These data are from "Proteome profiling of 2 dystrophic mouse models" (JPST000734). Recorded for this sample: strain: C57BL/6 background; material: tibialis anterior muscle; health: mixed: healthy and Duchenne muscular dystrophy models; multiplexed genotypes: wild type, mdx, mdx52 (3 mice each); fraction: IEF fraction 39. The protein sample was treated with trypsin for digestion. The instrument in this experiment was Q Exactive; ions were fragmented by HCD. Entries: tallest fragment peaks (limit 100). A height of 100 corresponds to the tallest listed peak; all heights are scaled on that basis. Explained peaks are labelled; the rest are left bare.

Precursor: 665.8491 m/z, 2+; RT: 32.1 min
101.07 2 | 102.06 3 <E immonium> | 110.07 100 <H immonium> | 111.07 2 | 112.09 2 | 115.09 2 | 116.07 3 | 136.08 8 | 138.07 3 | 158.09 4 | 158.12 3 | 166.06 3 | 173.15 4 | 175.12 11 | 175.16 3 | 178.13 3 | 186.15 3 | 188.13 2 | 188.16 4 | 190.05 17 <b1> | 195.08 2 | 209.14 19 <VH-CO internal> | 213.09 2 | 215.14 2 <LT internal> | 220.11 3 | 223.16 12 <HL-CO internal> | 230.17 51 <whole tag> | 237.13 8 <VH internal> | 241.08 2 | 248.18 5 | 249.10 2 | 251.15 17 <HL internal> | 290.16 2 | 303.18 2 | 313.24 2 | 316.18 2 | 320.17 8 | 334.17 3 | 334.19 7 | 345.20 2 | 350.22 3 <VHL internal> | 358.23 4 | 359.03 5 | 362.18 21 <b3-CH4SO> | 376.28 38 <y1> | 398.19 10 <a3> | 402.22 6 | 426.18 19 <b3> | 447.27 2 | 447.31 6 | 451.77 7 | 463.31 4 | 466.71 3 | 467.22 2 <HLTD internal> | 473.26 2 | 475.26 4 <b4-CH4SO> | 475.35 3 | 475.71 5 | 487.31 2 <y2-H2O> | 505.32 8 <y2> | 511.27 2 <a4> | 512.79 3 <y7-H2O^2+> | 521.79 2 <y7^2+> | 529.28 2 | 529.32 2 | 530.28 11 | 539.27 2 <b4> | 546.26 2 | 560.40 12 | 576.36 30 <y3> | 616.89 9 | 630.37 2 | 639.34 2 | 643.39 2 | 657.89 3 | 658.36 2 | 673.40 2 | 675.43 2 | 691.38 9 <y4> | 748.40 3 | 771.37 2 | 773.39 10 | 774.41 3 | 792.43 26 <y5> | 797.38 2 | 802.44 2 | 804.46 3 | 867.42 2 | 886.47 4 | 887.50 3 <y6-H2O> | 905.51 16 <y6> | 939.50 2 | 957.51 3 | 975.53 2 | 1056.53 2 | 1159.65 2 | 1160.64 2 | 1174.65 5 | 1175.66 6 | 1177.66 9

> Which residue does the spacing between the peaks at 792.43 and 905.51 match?
A gap of 113.08 fits leucine or isoleucine (L/I), residue mass 113.08.

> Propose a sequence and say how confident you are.
1. (+42.01)-M(+15.99)VHLTDAEK(+229.16) (99%)

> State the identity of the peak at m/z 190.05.
Ion b1 is the peak at m/z 190.05: the first residue (M), charge 1+.